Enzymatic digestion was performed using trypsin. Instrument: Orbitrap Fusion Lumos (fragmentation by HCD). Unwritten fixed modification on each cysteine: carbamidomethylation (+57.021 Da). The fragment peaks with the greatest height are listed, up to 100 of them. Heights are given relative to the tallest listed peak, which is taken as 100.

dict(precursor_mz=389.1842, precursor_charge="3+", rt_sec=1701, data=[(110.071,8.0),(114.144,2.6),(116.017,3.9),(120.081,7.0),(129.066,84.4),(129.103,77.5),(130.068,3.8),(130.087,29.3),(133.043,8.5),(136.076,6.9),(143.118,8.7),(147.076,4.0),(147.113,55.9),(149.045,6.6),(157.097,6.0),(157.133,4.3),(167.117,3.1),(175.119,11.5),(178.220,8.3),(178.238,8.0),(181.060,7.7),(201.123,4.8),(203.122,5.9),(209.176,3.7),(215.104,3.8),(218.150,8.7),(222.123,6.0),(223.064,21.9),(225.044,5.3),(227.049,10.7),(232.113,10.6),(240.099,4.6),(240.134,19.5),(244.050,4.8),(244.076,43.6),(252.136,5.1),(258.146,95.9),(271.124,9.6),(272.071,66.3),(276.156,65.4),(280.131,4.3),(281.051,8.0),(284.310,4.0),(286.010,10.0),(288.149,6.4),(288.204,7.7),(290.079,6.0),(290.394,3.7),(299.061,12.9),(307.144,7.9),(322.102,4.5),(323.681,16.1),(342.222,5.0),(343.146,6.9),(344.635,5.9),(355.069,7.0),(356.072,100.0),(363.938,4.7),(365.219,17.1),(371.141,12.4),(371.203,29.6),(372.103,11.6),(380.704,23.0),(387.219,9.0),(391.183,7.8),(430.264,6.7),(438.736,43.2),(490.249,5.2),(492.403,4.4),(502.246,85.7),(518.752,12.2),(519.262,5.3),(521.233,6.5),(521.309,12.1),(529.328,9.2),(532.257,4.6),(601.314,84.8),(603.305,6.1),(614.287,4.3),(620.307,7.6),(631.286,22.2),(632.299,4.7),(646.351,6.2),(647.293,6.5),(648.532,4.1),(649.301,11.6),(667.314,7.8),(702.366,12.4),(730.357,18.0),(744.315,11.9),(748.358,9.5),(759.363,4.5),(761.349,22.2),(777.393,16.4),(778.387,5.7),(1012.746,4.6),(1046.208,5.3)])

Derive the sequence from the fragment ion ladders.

Precursor m/z 389.1842 at 3+ works out to 1164.531 Da neutral mass.

The y-ion series, read from the C-terminus, with a start of 19.018 (water plus a proton):
y1 147.113: +128.095 = K
y2 276.156: +129.043 = E
y3 391.183: +115.027 = D
y4 490.249: +99.066 = V
y5 646.351: +156.102 = R
y6 777.393: +131.042 = M
Intact peptide (MH+) less the final y ion: 388.15 = an unresolved gap

Together the steps give [388.15 Da]MRVDEK, with each open stretch written as its mass.

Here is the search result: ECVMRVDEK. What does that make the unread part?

The gap of 388.15 is EC(cam)V, calculated 388.142.
Its calculated mass is 1164.527 Da, and the precursor gives 1164.531.

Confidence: confident
Matched peaks: y1-18 129.103, y2-17^2 130.068, y1-17 130.087, imm(C(cam)) 133.043, y1 147.113, y2-18 258.146, b2-18 272.071, y2 276.156, b2 290.079, y5^2 323.681, b3-18 371.141, RVD internal 371.203, VMR internal 387.219, y3 391.183, y7^2 438.736, y4 490.249, MRVD internal 502.246, y8^2 518.752, y5 646.351, y6 777.393